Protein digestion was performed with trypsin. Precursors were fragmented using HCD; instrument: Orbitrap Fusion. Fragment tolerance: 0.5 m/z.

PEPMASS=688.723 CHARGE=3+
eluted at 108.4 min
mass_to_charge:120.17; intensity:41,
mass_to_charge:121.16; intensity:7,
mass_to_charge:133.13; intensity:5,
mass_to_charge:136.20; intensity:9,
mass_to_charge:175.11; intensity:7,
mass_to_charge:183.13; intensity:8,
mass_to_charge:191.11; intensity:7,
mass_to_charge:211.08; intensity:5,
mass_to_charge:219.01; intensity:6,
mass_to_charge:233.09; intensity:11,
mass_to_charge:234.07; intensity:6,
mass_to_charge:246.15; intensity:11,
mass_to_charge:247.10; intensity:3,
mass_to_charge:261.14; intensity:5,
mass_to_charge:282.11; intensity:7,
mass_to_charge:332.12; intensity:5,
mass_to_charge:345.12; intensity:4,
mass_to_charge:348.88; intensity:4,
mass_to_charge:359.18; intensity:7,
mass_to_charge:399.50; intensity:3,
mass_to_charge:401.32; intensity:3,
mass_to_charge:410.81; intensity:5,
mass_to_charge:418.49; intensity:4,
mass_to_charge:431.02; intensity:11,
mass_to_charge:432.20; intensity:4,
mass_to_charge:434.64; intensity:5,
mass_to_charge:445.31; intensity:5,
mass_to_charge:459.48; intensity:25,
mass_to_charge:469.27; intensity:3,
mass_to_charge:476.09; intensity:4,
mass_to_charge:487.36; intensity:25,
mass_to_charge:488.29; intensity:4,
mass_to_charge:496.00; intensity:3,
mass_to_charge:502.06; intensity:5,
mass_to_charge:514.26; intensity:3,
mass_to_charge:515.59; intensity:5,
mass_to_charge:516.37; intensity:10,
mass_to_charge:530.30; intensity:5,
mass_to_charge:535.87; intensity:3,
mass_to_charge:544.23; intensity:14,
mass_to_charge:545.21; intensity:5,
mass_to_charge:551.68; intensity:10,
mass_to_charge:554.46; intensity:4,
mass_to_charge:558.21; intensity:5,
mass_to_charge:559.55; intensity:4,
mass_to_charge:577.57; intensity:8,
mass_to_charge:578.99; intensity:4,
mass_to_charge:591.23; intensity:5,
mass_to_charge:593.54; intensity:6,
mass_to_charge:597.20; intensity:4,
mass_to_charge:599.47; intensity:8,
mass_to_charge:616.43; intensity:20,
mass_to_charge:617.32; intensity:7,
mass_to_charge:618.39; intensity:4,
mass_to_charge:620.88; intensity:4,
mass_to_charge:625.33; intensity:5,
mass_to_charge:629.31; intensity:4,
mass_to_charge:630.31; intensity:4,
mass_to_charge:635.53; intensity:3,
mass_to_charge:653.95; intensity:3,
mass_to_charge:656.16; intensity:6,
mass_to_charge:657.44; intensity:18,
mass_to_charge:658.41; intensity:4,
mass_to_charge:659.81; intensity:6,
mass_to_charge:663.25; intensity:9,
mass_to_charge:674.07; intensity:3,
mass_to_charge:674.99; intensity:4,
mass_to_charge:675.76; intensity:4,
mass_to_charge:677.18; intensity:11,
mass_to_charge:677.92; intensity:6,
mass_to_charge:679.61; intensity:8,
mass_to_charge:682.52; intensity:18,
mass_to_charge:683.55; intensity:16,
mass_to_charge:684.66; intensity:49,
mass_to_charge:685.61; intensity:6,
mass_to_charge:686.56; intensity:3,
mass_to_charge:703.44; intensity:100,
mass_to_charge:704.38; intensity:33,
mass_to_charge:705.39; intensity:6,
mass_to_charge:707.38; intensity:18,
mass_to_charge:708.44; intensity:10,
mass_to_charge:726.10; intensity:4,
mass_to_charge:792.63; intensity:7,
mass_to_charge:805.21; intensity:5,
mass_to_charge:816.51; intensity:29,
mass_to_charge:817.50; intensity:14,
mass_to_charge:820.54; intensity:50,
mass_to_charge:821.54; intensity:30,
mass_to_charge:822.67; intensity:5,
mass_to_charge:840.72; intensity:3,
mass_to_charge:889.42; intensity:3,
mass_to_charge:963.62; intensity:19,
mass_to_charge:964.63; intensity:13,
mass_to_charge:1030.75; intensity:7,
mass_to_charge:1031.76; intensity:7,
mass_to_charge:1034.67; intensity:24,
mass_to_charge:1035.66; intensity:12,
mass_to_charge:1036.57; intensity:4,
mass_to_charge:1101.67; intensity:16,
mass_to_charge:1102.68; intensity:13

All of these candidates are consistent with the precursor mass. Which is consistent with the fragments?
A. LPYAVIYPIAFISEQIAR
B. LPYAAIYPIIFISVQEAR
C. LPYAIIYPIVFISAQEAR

Candidate A.

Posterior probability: 99%
Marked peaks:
  120.17 imm. F
  136.20 imm. Y
  175.11 y1+
  183.13 a2+
  246.15 y2+
  445.31 b4+
  459.48 b8++
  487.36 y4+
  488.29 y4+ iso1
  544.23 b5+
  545.21 b5+ iso1
  551.68 b10++
  599.47 y5-NH3+
  616.43 y5+
  617.32 y5+ iso1
  657.44 b6+
  658.41 b6+ iso1
  703.44 y6+
  704.38 y6+ iso1
  816.51 y7+
  817.50 y7+ iso1
  820.54 b7+
  821.54 b7+ iso1
  963.62 y8+
  964.63 y8+ iso1
  1030.75 b9+
  1034.67 y9+
  1035.66 y9+ iso1
  1101.67 b10+
  1102.68 b10+ iso1